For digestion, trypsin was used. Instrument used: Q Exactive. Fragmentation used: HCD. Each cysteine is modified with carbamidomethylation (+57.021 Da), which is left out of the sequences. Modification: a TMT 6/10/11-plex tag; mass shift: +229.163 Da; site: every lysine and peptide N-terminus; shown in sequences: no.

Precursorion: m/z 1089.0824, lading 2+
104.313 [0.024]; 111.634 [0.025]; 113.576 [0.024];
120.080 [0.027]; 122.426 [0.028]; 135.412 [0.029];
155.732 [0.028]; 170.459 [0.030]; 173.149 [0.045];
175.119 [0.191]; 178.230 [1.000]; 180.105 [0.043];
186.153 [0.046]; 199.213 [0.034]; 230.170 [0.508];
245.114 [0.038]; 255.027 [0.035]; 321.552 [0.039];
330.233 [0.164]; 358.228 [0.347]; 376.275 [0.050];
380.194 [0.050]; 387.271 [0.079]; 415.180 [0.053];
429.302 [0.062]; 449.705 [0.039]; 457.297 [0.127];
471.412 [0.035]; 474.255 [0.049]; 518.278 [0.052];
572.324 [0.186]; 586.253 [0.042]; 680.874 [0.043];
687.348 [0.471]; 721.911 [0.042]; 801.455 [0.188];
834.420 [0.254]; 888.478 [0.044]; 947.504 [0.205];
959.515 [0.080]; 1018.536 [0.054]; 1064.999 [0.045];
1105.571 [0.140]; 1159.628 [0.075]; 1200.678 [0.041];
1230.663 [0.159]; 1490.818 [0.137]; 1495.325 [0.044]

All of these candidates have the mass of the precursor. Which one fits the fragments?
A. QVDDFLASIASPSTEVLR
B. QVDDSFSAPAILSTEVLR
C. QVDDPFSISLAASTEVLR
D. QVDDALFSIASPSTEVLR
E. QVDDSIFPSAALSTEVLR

Option A: QVDDFLASIASPSTEVLR.

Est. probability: 0.99
Peak labels: 120.080 is immonium F, 175.119 is y1, 230.170 is tag ion, 330.233 is a1, 358.228 is b1, 387.271 is y3, 415.180 is int PSTE, 429.302 is a2, 457.297 is b2, 572.324 is b3, 687.348 is b4, 834.420 is b5, 888.478 is y8, 947.504 is b6, 959.515 is y9, 1018.536 is b7, 1105.571 is b8, 1159.628 is y11, 1230.663 is y12, 1490.818 is y14